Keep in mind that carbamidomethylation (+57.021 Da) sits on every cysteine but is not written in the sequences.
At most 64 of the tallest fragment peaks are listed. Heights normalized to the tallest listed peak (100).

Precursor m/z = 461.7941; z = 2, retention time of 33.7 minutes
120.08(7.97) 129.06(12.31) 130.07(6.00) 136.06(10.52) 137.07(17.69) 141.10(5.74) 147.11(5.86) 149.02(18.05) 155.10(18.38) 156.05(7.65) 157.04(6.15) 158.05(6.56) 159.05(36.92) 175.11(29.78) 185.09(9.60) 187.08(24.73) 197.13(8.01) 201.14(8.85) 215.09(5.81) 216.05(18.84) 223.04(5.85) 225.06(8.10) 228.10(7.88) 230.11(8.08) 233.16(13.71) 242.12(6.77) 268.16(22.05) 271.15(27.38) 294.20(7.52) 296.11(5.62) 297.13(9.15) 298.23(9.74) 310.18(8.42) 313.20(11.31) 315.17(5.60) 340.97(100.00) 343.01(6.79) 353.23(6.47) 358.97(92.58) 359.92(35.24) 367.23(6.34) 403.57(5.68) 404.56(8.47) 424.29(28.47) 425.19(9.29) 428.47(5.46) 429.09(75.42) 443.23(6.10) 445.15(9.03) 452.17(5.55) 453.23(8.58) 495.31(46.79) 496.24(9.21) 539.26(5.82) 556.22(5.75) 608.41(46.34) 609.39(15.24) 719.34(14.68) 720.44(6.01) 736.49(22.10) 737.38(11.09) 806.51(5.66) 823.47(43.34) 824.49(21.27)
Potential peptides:
1. VSQIAGVLK(+8)	99%
Calculated mass: 921.5739 Da
Mass error: -0.2 ppm
Intensity explained: 38%
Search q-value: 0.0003
Protein: Acetyl-coenzyme A synthetase 2 (ACS2, P52910)
Peak assignments:
137.07,y1-18
155.10,y1
159.05,a2
187.08,b2
268.16,y2
297.13,b3-18
315.17,b3
367.23,y3
424.29,y4
425.19,y4 isotope
495.31,y5
496.24,y5 isotope
539.26,b6-17
556.22,b6
608.41,y6
609.39,y6 isotope
736.49,y7
737.38,y7 isotope
806.51,y8-17
823.47,y8
824.49,y8 isotope

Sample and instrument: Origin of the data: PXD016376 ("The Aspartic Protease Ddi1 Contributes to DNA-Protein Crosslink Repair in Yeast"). The sample derives from Saccharomyces cerevisiae. Recorded for this sample: material: chromatin fraction. The protease here was trypsin. Instrument and fragmentation method: Orbitrap Fusion, HCD. Fragment m/z values are accurate only to about 0.5.